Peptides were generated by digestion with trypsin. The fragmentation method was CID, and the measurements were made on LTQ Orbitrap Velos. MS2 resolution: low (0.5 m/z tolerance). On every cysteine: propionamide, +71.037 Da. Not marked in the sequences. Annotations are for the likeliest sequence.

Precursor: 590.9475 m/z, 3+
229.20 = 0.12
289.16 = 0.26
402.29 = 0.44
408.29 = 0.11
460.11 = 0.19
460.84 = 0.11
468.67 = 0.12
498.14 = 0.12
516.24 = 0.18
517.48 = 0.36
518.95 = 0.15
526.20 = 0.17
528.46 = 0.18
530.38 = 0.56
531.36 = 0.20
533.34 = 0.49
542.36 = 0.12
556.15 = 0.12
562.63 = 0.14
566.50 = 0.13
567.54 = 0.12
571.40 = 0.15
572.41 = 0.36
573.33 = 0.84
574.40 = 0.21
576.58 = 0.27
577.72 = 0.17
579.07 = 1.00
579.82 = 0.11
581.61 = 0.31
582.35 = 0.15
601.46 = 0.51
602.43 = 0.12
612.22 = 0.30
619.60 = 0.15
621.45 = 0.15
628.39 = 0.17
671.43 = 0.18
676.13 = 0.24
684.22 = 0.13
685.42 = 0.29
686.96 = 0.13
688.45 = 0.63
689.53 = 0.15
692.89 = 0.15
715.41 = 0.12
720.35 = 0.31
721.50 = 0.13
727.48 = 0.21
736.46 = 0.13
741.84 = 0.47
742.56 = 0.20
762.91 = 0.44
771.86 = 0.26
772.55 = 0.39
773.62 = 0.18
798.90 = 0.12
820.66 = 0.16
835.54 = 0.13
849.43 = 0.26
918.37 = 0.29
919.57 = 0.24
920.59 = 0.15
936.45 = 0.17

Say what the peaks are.
229.20: b2, 289.16: y2, 402.29: y3, 468.67: b9 2+, 516.24: b5, 530.38: y4, 531.36: y4 isotope, 533.34: b10-H2O 2+, 542.36: b10 2+, 573.33: b6, 574.40: b6 isotope, 601.46: y5, 602.43: y5 isotope, 621.45: b12 2+, 628.39: y11 2+, 671.43: y6-NH3, 685.42: b13 2+, 688.45: y6, 689.53: y6 isotope, 692.89: y12 2+, 720.35: b7, 721.50: b7 isotope, 736.46: y13 2+, 741.84: b14 2+, 771.86: y14 2+, 798.90: b15 2+, 835.54: y7, 849.43: b8, 936.45: b9

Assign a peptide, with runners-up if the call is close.
* LDASEGFESFSAQINR, high

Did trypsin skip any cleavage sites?
No, none.